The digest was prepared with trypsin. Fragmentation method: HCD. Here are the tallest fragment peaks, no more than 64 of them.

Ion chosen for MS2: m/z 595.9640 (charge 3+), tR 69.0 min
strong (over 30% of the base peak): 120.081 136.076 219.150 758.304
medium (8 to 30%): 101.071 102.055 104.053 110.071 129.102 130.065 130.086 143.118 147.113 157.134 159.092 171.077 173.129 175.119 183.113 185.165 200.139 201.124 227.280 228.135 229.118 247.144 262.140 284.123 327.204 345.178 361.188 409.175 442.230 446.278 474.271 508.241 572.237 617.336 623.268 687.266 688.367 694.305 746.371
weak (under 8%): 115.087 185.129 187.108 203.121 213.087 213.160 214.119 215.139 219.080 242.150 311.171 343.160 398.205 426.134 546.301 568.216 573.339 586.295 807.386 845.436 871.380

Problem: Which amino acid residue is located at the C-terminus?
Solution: K, that is, lysine.

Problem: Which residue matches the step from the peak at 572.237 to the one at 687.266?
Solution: Delta = 115.029; match: aspartate (D) (residue mass 115.027).

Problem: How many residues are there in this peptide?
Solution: 15 residues long.

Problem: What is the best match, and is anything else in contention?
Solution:
#1 FVNLVDLNIADYM(ox)DK	confident

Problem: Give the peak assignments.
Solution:
104.05,immonium M
120.08,immonium F
129.10,y(1)-H2O
130.09,y(1)-NH3
136.08,immonium Y
147.11,y(1)
157.13,internal-IA-CO
185.13,internal-IA
185.17,internal-LV-CO
200.14,internal-NL-CO
201.12,internal-DL-CO
213.16,internal-LV
214.12,internal-VN
219.15,a(2)
228.14,internal-NL
229.12,internal-DL
247.14,b(2)
262.14,y(2)
327.20,internal-VNL
343.16,internal-DLN
345.18,y(3)-CH4SO
361.19,b(3)
409.18,y(3)
426.13,internal-DYM(ox)
442.23,internal-NLVD
446.28,a(4)
474.27,b(4)
508.24,y(4)-CH4SO
572.24,y(4)
573.34,b(5)
623.27,y(5)-CH4SO
687.27,y(5)
688.37,b(6)
694.31,y(6)-CH4SO
758.30,y(6)
807.39,y(7)-CH4SO
871.38,y(7)

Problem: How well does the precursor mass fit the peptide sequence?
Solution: Taking 595.9624 as the calculated m/z, the error equals +2.6 ppm.